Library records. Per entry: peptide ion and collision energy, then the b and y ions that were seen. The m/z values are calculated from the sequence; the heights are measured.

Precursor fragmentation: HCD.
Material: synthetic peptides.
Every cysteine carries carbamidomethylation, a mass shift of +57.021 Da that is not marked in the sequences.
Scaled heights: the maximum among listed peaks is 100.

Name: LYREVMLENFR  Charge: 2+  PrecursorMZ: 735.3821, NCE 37
175.119 98 y1
277.155 25 b2
322.187 20 y2
331.187 2 b5(2+)
396.707 4 b6(2+)
433.256 36 b3
436.230 68 y3
517.771 2 b8(2+)
562.298 22 b4
565.273 27 y4
597.308 21 y9(2+)
648.326 3 b10(2+)
661.367 30 b5
678.357 40 y5
678.840 19 y10(2+)
792.407 67 b6
809.397 85 y6
905.491 40 b7
908.466 83 y7
1034.534 67 b8
1037.508 100 y8
1148.577 47 b9
1295.645 6 b10

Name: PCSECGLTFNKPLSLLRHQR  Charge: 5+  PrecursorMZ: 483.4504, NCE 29
175.119 5 y1
258.091 7 b2
345.123 4 b3
373.896 4 y9(3+)
411.756 2 y6(2+)
440.236 4 y3
454.609 10 y11(3+)
455.272 23 y7(2+)
474.165 17 b4
503.632 30 y12(3+)
511.815 4 y8(2+)
537.314 100 y13(3+)
560.341 79 y9(2+)
575.009 12 y14(3+)
594.016 19 y15(3+)
624.388 15 y10(2+)
647.360 3 y16(3+)
681.410 33 y11(2+)
691.217 18 b6
754.944 7 y12(2+)
804.302 2 b7
805.468 4 y13(2+)

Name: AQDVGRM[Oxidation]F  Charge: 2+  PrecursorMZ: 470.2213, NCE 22
166.086 2 y1
200.103 67 b2
313.122 2 y2
313.160 1 y5(2+)
314.164 1 b6(2+)
315.130 28 b3
370.673 1 y6(2+)
387.682 6 b7(2+)
414.198 9 b4
434.703 13 y7(2+)
469.223 2 y3
471.220 1 b5
526.244 38 y4
625.313 22 y5
627.321 2 b6
740.340 100 y6
774.356 1 b7
868.398 1 y7

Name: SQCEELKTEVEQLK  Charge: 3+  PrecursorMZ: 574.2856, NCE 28
147.113 4 y1
216.098 20 b2
260.197 4 y2
376.129 2 b3
388.255 2 y3
423.732 2 y7(2+)
487.779 4 y8(2+)
517.298 4 y4
544.322 7 y9(2+)
608.843 5 y10(2+)
616.366 7 y5
634.214 1 b5
667.301 1 b11(2+)
673.364 12 y11(2+)
745.409 6 y6
747.298 1 b6
753.379 100 y12(2+)
817.409 2 y13(2+)
846.457 15 y7
974.552 4 y8
1087.636 2 y9
1216.678 1 y10

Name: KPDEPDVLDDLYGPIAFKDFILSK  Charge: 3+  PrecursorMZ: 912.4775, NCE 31
147.113 28 y1
226.155 24 b2
234.145 86 y2
341.182 20 b3
347.229 46 y3
391.190 7 b7(2+)
447.732 9 b8(2+)
460.313 12 y4
470.225 39 b4
499.289 4 y8(2+)
505.245 10 b9(2+)
534.808 14 y9(2+)
562.759 44 b10(2+)
607.381 24 y5
619.301 18 b11(2+)
639.876 91 y11(2+)
668.387 100 y12(2+)
682.304 16 b6
700.833 6 b12(2+)
722.408 33 y6
729.343 12 b13(2+)
749.919 45 y13(2+)
777.870 9 b14(2+)
781.373 48 b7
806.461 23 y14(2+)
850.503 28 y7
863.974 10 y15(2+)
894.457 15 b8
921.488 4 y16(2+)
978.030 10 y17(2+)
997.572 50 y8
1009.484 15 b9
1027.564 6 y18(2+)
1065.026 16 b19(2+)
1068.609 58 y9
1124.511 90 b10
1133.604 32 y20(2+)
1138.560 13 b20(2+)
1181.693 10 y10
1195.102 14 b21(2+)
1198.125 6 y21(2+)
1237.595 74 b11
1251.644 5 b22(2+)
1255.639 12 y22(2+)
1278.746 48 y11
1304.165 13 y23(2+)
1335.767 67 y12
1400.658 44 b12
1457.679 41 b13
1498.830 27 y13
1667.816 4 b15

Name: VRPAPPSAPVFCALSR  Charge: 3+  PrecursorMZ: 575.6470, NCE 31
175.119 8 y1
256.177 5 b2
261.163 20 b5(2+)
262.151 8 y2
303.655 2 y5(2+)
309.690 4 b6(2+)
353.206 9 b7(2+)
375.235 8 y3
377.189 8 y6(2+)
388.724 8 b8(2+)
424.267 27 b4
437.251 10 b9(2+)
446.272 20 y4
475.250 71 y8(2+)
486.785 1 b10(2+)
510.768 4 y9(2+)
521.319 4 b5
560.319 1 b11(2+)
606.303 38 y5
651.337 4 y12(2+)
705.404 20 b7
753.371 100 y6
776.441 88 b8
852.440 27 y7
949.492 67 y8
972.562 9 b10
1020.530 3 y9
1107.562 3 y10
1119.631 1 b11
1204.614 2 y11

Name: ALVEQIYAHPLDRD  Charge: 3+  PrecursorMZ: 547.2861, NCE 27
134.045 2 y1
185.128 62 b2
284.197 13 b3
290.146 5 y2
308.158 3 y5(2+)
376.688 6 y6(2+)
405.173 2 y3
412.206 6 y7(2+)
413.239 3 b4
493.738 20 y8(2+)
518.257 2 y4
541.298 3 b5
550.280 25 y9(2+)
614.309 37 y10(2+)
615.310 49 y5
654.382 1 b6
678.831 82 y11(2+)
728.365 100 y12(2+)
752.369 15 y6
784.907 2 y13(2+)
823.406 10 y7
986.469 15 y8
1099.553 4 y9
1227.612 1 y10

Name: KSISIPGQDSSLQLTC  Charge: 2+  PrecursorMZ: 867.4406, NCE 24
179.048 21 y1
216.134 1 b2
280.096 47 y2
329.218 5 b3
393.180 17 y3
416.250 5 b4
521.239 9 y4
529.334 100 b5
550.783 1 b11(2+)
607.325 1 b12(2+)
626.387 2 b6
634.323 2 y5
671.354 8 b13(2+)
683.409 1 b7
721.355 1 y6
727.896 10 b14(2+)
778.420 14 b15(2+)
808.387 2 y7
811.467 4 b8
923.414 2 y8
1013.526 2 b10
1051.472 1 y9
1100.558 3 b11
1108.494 1 y10
1205.547 69 y11
1213.642 11 b12
1318.631 2 y12
1341.701 14 b13
1405.663 1 y13
1454.785 18 b14
1555.833 4 b15

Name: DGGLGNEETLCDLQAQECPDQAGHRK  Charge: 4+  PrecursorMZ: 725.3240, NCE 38
147.113 6 y1
173.056 26 b2
230.077 61 b3
303.214 18 y2
343.161 13 b4
348.699 6 y6(2+)
400.183 7 b5
440.273 9 y3
454.738 30 y8(2+)
497.294 33 y4
514.226 5 b6
534.754 29 y9(2+)
568.331 32 y5
599.275 21 y10(2+)
643.268 15 b7
663.304 15 y11(2+)
696.390 64 y6
698.823 56 y12(2+)
762.852 19 y13(2+)
772.311 11 b8
819.394 12 y14(2+)
873.358 13 b9
876.908 17 y15(2+)
908.470 100 y8
956.923 15 y16(2+)
986.443 7 b10
1013.465 6 y17(2+)
1068.500 35 y9
1197.543 30 y10
1261.500 5 b12
1325.602 16 y11
1396.639 16 y12
1524.697 5 y13

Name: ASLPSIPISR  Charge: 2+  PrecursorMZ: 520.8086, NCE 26
159.076 2 b2
175.119 1 y1
262.151 1 y2
272.160 2 b3
293.190 1 y5(2+)
369.213 1 b4
375.235 1 y3
385.232 100 y7(2+)
441.774 15 y8(2+)
456.245 1 b5
472.288 29 y4
569.329 1 b6
585.372 4 y5
672.404 10 y6
769.457 83 y7
882.541 1 y8
969.573 1 y9

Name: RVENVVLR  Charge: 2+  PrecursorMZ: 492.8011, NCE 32
175.119 100 y1
256.177 3 b2
288.203 5 y2
299.669 3 b5(2+)
349.203 4 b6(2+)
385.219 12 b3
387.271 4 y3
486.340 6 y4
499.262 19 b4
598.331 44 b5
600.383 19 y5
697.399 49 b6
729.425 24 y6
810.483 37 b7
828.494 34 y7

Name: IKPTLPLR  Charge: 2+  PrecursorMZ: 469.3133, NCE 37
175.119 10 y1
242.186 4 b2
249.674 1 y4(2+)
288.203 1 y2
339.239 1 b3
348.724 11 y6(2+)
385.256 16 y3
412.771 2 y7(2+)
440.287 1 b4
498.340 12 y4
599.388 17 y5
650.424 1 b6
696.440 100 y6
824.535 1 y7

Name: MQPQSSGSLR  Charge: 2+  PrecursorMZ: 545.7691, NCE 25
175.119 1 y1
260.106 44 b2
288.203 1 y2
357.159 1 b3
367.693 1 y7(2+)
375.235 1 y3
416.220 100 y8(2+)
432.257 1 y4
480.249 1 y9(2+)
485.218 1 b4
519.289 2 y5
572.250 1 b5
606.321 6 y6
659.282 1 b6
734.379 2 y7
831.432 78 y8
916.419 1 b9
959.490 1 y9